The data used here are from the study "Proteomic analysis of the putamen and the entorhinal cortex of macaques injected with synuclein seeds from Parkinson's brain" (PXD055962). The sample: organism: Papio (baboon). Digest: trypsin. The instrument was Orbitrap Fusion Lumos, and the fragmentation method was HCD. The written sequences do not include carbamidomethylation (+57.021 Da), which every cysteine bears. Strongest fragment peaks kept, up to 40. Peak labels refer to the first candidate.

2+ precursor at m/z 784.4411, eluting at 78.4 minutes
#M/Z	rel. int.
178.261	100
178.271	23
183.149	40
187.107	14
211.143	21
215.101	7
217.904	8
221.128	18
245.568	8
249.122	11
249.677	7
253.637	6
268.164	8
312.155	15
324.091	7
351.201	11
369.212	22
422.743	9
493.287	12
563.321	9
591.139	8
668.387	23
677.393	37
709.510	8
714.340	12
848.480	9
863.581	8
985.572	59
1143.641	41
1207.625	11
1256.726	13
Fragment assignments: 187.11 [a2]; 215.10 [b2]; 268.16 [int(PLG)]; 312.16 [b3]; 369.21 [int(PLGT)]; 493.29 [y8^2+]; 563.32 [y10-18^2+]; 668.39 [y12-18^2+]; 677.39 [y12^2+]; 985.57 [y8]; 1143.64 [y10]; 1256.73 [y11]
Leading candidate: DVPLGTPLCIIVE[Methyl]K
Estimated confidence: very low
Other candidates: none in contention